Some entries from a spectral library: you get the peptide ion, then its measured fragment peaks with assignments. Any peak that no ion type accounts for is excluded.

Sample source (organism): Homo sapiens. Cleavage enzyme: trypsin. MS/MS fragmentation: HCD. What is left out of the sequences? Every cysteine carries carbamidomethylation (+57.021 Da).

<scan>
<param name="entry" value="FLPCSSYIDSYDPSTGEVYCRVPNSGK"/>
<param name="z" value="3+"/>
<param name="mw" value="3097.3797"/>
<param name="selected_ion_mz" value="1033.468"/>
<mz>120.08 129.10 136.08 147.11 204.14 230.10 233.16 258.09 261.16 345.12 432.15 502.26 595.22 683.33 733.85 825.90 883.41 917.45 946.76 964.95 1008.46 1065.98 1080.52 1122.51 1179.59 1204.06 1247.55 1248.06 1282.58 1291.08 1365.66 1371.08 1419.62 1650.80</mz>
<intensity>402 97 99 95 37 237 549 429 225 185 117 320 133 40 35 791 112 67 999 72 176 332 99 308 34 124 93 163 31 242 36 100 277 228</intensity>
<ann>"imm(F)" "y1-H2O" "imm(Y)" "y1" "y2" "internal-PC-CO" "a2" "internal-PC" "b2" "internal-PCS" "internal-PCSS" "y5" "internal-PCSSY" "y12++" "y13++" "y15++" "y16++" "y8" "y25+++" "y17++" "y18++" "y19++" "y9" "y20++" "y10" "y21++" "y22++" "y22++ isotope" "y23-NH3++" "y23++" "y12" "y24++" "y25++" "y15"</ann>
</scan>
Confidence: near certain, 99%

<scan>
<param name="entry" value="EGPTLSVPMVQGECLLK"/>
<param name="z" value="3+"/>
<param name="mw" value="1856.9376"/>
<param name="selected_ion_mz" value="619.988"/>
<mz>101.07 104.05 129.10 130.09 147.11 171.11 181.10 199.11 201.11 228.13 229.10 260.20 328.17 347.10 367.16 415.22 456.23 480.25 533.31 567.28 579.29 585.29 587.80 662.35 666.35 684.36 719.38 763.39 781.41 829.42 830.41 847.43 894.44 912.45 946.50 1077.54 1174.59</mz>
<intensity>226 221 161 109 186 188 116 113 375 158 532 176 265 176 339 162 199 251 181 234 121 135 576 106 344 350 999 100 127 163 576 622 175 204 559 177 244</intensity>
<ann>"imm(Q)" "imm(M)" "y1-H2O" "y1-NH3" "y1" "internal-PT-CO" "internal-PT-H2O" "internal-PT" "internal-PM-CO" "internal-VQ" "internal-PM" "y2" "internal-VPM" "internal-GEC" "b4-H2O" "y7-H2O++" "internal-PMVQ" "b5-H2O" "y4" "b6-H2O" "y10-NH3++" "b6" "y10++" "y5" "b7-H2O" "b7" "y6" "b8-H2O" "b8" "y7-H2O" "y7-NH3" "y7" "b9-H2O" "b9" "y8" "y9" "y10"</ann>
</scan>
Confidence: near certain, 99%

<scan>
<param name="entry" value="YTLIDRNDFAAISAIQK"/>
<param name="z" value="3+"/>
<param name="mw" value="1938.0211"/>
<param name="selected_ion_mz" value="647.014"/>
<mz>101.07 120.08 129.10 130.09 136.08 147.11 157.13 185.13 187.14 201.12 215.14 237.12 242.15 247.11 254.15 257.16 258.14 265.12 272.16 275.17 360.19 388.25 459.29 546.32 659.41 724.88 725.38 730.45 781.42 801.49 829.45 837.96 888.49 991.48 1280.63</mz>
<intensity>122 375 339 116 999 189 149 114 65 57 90 409 74 198 53 121 185 189 56 184 93 98 66 270 134 61 68 166 159 104 58 230 103 154 53</intensity>
<ann>"imm(Q)" "imm(F)" "y1-H2O" "y1-NH3" "imm(Y)" "y1" "internal-AI-CO" "internal-AI" "internal-TL-CO" "internal-IS" "internal-TL" "a2" "internal-IQ" "b2-H2O" "internal-AIS-H2O" "y2-H2O" "y2-NH3" "b2" "internal-AIS" "y2" "b3-H2O" "y3" "y4" "y5" "y6" "y13++" "y13++ isotope" "y7" "y14++" "y8" "y15-NH3++" "y15++" "y16++" "b8" "b11"</ann>
</scan>
Confidence: near certain, 99%

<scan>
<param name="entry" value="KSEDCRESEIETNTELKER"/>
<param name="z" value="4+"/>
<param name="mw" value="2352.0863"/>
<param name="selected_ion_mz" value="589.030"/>
<mz>102.06 173.09 175.12 273.17 328.69 432.26 487.25 545.34 551.28 674.38 723.81 724.31 742.35 775.42 889.48 973.49 990.50</mz>
<intensity>907 552 999 273 216 502 195 796 174 788 179 187 200 332 283 242 182</intensity>
<ann>"imm(E)" "b3++" "y1" "y4++" "y5-H2O++" "y3" "y8-NH3++" "y4" "y9-H2O++" "y5" "b12-H2O++" "b12-NH3++" "y18+++" "y6" "y7" "y8-NH3" "y8"</ann>
</scan>
Confidence: near certain, 99%